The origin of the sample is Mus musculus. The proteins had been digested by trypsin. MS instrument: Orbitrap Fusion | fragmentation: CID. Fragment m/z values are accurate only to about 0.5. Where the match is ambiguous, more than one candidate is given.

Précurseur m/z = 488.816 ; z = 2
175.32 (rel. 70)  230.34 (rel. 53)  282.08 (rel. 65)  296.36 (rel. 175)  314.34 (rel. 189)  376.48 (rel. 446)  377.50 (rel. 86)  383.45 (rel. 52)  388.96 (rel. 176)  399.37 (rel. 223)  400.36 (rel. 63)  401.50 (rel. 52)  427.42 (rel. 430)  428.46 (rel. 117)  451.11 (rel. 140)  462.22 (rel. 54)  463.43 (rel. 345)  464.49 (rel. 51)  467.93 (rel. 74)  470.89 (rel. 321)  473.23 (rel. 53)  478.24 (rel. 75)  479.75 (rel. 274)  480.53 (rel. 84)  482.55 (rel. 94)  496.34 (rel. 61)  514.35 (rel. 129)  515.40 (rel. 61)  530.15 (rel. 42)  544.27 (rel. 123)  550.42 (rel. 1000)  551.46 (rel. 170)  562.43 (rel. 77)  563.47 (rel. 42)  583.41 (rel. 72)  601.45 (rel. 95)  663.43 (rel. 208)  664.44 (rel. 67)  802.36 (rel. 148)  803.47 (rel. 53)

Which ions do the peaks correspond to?
296.36 is b3-H2O | 314.34 is b3 | 376.48 is y1 | 377.50 is y1 M+1 | 388.96 is y5++ | 399.37 is a4 | 427.42 is b4 | 428.46 is b4 M+1 | 463.43 is y2 | 464.49 is y2 M+1 | 479.75 is p-H2O++ | 496.34 is b5-H2O | 514.35 is b5 | 550.42 is y3 | 551.46 is y3 M+1 | 583.41 is b6-H2O | 601.45 is b6 | 663.43 is y4 | 664.44 is y4 M+1

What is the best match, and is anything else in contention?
{"ISLISSK[TMT6plex]": "99%"}

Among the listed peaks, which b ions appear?
b3, b4, b5 and b6.

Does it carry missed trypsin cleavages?
Zero missed sites.